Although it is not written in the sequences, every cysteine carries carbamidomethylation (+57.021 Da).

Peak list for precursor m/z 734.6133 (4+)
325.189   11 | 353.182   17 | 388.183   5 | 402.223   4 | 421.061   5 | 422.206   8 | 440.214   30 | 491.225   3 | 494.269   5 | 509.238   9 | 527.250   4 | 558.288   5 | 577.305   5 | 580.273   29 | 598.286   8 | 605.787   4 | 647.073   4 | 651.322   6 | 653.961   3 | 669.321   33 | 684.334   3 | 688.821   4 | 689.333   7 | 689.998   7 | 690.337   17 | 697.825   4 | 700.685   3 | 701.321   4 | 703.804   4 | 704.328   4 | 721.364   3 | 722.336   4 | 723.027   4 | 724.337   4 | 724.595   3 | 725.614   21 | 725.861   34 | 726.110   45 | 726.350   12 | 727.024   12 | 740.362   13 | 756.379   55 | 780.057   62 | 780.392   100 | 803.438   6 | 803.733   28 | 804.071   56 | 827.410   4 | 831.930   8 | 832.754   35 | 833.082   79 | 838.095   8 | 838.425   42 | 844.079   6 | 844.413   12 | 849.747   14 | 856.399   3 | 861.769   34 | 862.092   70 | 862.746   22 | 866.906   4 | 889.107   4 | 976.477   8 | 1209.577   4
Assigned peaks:
803.438: y7
402.223: y7(2+)
494.269: y9(2+) +PS
831.930: y15(2+)
976.477: y18(2+) +SSD
651.322: y18(3+)
756.379: y21(3+) +APF
780.057: y22(3+) +A
803.733: y23(3+) +A
832.754: y24(3+) +S
861.769: y25(3+) +S
353.182: b4
440.214: b5 +S
527.250: b6 +S
598.286: b7 +A
669.321: b8 +A
740.362: b9 +A
422.206: b5-H2O
509.238: b6-H2O
580.273: b7-H2O
722.336: b9-H2O
325.189: a4
780.392: y22(3+)+i
804.071: y23(3+)+i
833.082: y24(3+)+i
Candidates: {"(-17.03)-QAGLSSAAAPFSSDSPRPTHPSPQSSTRK": 0.90}
Mods: cyclisation to pyroglutamate on the N-terminus
Molecular formula: C124H195N39O44
Calculated mass: 2934.4220 Da
Precursor mass error: +0.7 ppm
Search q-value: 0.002
Organism: Mus musculus
Neutral mass: 2934.424 Da

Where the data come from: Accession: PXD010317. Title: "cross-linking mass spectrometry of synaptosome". Species sampled: Mus musculus. Conditions of this sample: run type: fraction series; strain: C57BL/6; material: cerebellum; extract: synaptosome fraction; treatment: DSSO cross-linking; fraction: SCX fraction 17. Proteins were subjected to digestion with trypsin. Spectra were acquired by CID fragmentation; the instrument was LTQ Orbitrap Elite.